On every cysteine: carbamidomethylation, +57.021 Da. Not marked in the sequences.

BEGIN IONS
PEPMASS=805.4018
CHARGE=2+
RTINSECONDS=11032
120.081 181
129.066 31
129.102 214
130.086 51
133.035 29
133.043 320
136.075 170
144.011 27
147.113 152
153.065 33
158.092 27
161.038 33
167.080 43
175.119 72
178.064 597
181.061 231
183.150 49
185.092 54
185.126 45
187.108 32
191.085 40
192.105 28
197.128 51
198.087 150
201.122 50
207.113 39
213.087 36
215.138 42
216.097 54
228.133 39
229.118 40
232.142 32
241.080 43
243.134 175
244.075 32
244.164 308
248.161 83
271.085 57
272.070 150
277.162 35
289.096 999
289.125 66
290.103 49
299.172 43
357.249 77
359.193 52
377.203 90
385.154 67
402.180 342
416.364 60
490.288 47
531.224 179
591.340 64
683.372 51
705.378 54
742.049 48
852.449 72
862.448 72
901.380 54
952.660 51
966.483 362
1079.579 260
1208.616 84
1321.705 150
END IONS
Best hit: CQLEINFNTLQ(+0.98)TK
Confidence in the match: secure, 99%
Mods: deamidation on Q11
Calculated monoisotopic mass: 1608.7818 Da
Mass error: +4.5 ppm
Assigned peaks: imm. F (120.081) | y1-H2O (129.102) | y1-NH3 (130.086) | a1 (133.043) | y1 (147.113) | int. TL-H2O (197.128) | int. NT-H2O (198.087) | int. TL (215.138) | int. NT (216.097) | int. IN (228.133) | int. LE (243.134) | y2 (248.161) | b2-H2O (271.085) | b2-NH3 (272.070) | b2 (289.096) | y3-H2O (359.193) | y3 (377.203) | b3-NH3 (385.154) | b3 (402.180) | y4 (490.288) | b4 (531.224) | y5 (591.340) | y6 (705.378) | y7 (852.449) | y8 (966.483) | y9 (1079.579) | y10 (1208.616) | y11 (1321.705)

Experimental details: Species of origin: Homo sapiens. Sample details: material: eutopic endometrial stromal cells; clinical group: control (no endometriosis); method: SILAC spike-in standard, Q Exactive LC-MS/MS. The protein sample was treated with trypsin for digestion. The technique used to fragment the peptides was HCD.